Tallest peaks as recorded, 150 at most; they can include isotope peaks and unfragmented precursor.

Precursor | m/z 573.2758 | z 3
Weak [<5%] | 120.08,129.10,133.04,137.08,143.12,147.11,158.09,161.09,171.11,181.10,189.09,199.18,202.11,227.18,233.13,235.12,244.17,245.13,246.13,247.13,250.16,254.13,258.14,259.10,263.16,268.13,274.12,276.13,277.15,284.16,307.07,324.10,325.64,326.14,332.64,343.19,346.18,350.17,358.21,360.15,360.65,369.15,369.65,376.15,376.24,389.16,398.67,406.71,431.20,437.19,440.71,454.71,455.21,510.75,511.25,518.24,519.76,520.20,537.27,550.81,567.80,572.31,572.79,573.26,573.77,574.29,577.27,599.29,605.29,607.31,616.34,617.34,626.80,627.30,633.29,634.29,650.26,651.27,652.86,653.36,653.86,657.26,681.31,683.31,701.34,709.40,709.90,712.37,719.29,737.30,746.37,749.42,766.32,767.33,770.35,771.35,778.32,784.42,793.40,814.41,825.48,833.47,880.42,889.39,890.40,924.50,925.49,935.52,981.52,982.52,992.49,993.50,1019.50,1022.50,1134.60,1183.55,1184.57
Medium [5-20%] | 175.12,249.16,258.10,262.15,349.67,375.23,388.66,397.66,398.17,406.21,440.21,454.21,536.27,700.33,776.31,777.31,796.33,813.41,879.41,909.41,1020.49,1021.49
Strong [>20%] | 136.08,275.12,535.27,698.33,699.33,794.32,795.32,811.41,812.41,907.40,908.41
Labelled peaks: y5 = 698.33; y6 = 811.41; b8 = 907.40; b7 = 794.32; y4 = 535.27; y5 13C = 699.33; b2 = 275.12; y6 13C = 812.41; b8 13C = 908.41; imm(Y) = 136.08; b7 13C = 795.32; y3 = 375.23; b7-H2O(2+) = 388.66; b9 = 1020.49; b7(2+) = 397.66; y4 13C = 536.27; y5(2+) = 349.67; b7-H2O = 776.31; y5 13C2 = 700.33; internal IY-CO = 249.16; a8 = 879.41; y2 = 262.15; y6 13C2 = 813.41; y1 = 175.12; b9 13C = 1021.49; b8(2+) = 454.21; y6(2+) = 406.21; b7(2+) 13C = 398.17; b8 13C2 = 909.41; b7 13C2 = 796.33; b7-H2O 13C = 777.31; b7-H2O(2+) 13C = 389.16; b5 = 650.26; a8 13C = 880.42; internal IY = 277.15; y4 13C2 = 537.27; internal II-CO = 199.18; b2 13C = 276.13; internal YC[Carbamidomethyl] = 324.10; imm(C(cam)) = 133.04; y5(2+) 13C = 350.17; b6-H2O(2+) = 360.15; b5(2+) = 325.64; y7 = 924.50; a2 = 247.13; b6(2+) = 369.15; internal PYDSGI = 633.29; internal GI-CO = 143.12; a7 = 766.32; b9(2+) = 510.75; y6(2+) 13C = 406.71; y3 13C = 376.24; internal PYD = 376.15; b8(2+) 13C = 454.71; internal PYDSG = 520.20; b8-H2O = 889.39; y4(2+) = 268.13; imm(Y) 13C = 137.08; b6 = 737.30; internal IYC[Carbamidomethyl] = 437.19; b10 = 1183.55; b8-H2O 13C = 890.40; b5 13C = 651.27; b6-H2O(2+) 13C = 360.65; b9 13C2 = 1022.50; y8 = 981.52; internal II = 227.18; internal IY-CO 13C = 250.16; y5-NH3 = 681.31; y6-H2O = 793.40; y2-NH3 = 245.13; y4-NH3 = 518.24; b6-H2O = 719.29; y5 13C3 = 701.34; b5(2+) 13C = 326.14; internal C[Carbamidomethyl]L = 274.12; b7(2+) 13C2 = 398.67; internal GI = 171.11; internal PYDSGI 13C = 634.29; b10 13C = 1184.57; b6(2+) 13C = 369.65; y2 13C = 263.16; a7 13C = 767.33; y1-NH3 = 158.09; y8 13C = 982.52; b8(2+) 13C2 = 455.21; a9 = 992.49; internal HP = 235.12; y6 13C3 = 814.41; b7-H2O 13C2 = 778.32; a9 13C = 993.50; b9(2+) 13C = 511.25; internal C[Carbamidomethyl]L-CO = 246.13; y3-NH3 = 358.21
Best candidate: HHPYDSGIIYC[Carbamidomethyl]LSR [99%]
Formula: C76H112N22O22S; Monoisotopic mass: 1716.8042 Da; Precursor mass error: +0.8 ppm; Measured neutral mass: 1716.806 Da

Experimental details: Taxon: Homo sapiens. Recorded for this sample: strain: U2OS; treatment: hydroxyurea; time: 24 h; extract: His10-SUMO-2 conjugate purification (denaturing). Digestion enzyme: trypsin. Fragmentation: HCD.